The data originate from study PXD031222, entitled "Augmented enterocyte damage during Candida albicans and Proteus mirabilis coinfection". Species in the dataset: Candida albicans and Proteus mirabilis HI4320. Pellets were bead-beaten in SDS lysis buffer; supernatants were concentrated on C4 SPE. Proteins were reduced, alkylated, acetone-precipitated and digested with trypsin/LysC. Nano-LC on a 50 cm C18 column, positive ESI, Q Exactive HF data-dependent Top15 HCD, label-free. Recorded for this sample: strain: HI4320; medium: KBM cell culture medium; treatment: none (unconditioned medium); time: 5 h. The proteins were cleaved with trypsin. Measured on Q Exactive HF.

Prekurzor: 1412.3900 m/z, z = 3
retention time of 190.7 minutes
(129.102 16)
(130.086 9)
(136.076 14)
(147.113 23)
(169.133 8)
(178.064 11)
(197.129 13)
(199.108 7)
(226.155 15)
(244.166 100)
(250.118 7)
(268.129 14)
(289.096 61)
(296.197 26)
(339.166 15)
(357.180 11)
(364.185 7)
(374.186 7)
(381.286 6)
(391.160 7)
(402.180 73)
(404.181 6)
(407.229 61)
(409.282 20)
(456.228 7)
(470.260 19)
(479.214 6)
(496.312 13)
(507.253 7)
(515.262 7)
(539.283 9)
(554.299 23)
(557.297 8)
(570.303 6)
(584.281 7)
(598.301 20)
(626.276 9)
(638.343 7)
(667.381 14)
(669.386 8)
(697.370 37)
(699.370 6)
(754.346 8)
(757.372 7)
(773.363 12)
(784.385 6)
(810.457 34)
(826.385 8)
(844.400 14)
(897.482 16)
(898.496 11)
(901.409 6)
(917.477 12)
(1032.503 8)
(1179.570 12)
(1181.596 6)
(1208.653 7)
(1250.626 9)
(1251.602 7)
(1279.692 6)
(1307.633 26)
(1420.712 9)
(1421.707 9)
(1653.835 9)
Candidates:
* C(+57.02)QLPVVISPTIASTDAPTSALSVIYTELGAFDSYLFYPK 0.99
Molecular formula: C196H300N42O60S | Calculated monoisotopic mass: 4234.1436 Da | Backbone bonds with an ion: 16 of 38 | From protein: Glycerol dehydrogenase (gldA, B4EWZ4) | Position in protein: 107-145 | Protein's organism: Proteus mirabilis | Measured neutral mass: 4234.148 Da | Order not fixed by the main ion series: C1-Q2, P4-V5, P9-E27, G29-A30, S33-Y34
Annotated peaks:
(129.102 16) (y1-18)
(130.086 9) (y1-17)
(136.076 14) (imm(Y))
(147.113 23) (y1)
(169.133 8) (int(PV-28))
(178.064 11) (unknown)
(197.129 13) (int(PV))
(199.108 7) (int(PT))
(226.155 15) (y2-18)
(244.166 100) (y2)
(250.118 7) (unknown)
(268.129 14) (unknown)
(289.096 61) (b2)
(296.197 26) (int(PVV))
(339.166 15) (unknown)
(357.180 11) (int(APTS))
(364.185 7) (int(SYL))
(374.186 7) (a3)
(381.286 6) (unknown)
(391.160 7) (int(GAFD))
(402.180 73) (b3)
(404.181 6) (unknown)
(407.229 61) (y3)
(409.282 20) (int(LPVV))
(456.228 7) (unknown)
(470.260 19) (int(PTIAS))
(479.214 6) (int(DSYL))
(496.312 13) (int(PVVIS))
(507.253 7) (unknown)
(515.262 7) (unknown)
(539.283 9) (unknown)
(554.299 23) (y4)
(557.297 8) (unknown)
(570.303 6) (a5)
(584.281 7) (unknown)
(598.301 20) (b5)
(626.276 9) (unknown)
(638.343 7) (unknown)
(667.381 14) (y5)
(669.386 8) (unknown)
(697.370 37) (b6)
(699.370 6) (unknown)
(754.346 8) (unknown)
(757.372 7) (unknown)
(773.363 12) (unknown)
(784.385 6) (unknown)
(810.457 34) (b7)
(826.385 8) (unknown)
(844.400 14) (unknown)
(897.482 16) (b8)
(898.496 11) (unknown)
(901.409 6) (unknown)
(917.477 12) (y7)
(1032.503 8) (y8)
(1179.570 12) (y9)
(1181.596 6) (unknown)
(1208.653 7) (unknown)
(1250.626 9) (unknown)
(1251.602 7) (unknown)
(1279.692 6) (unknown)
(1307.633 26) (y11)
(1420.712 9) (y12)
(1421.707 9) (y12+i)
(1653.835 9) (unknown)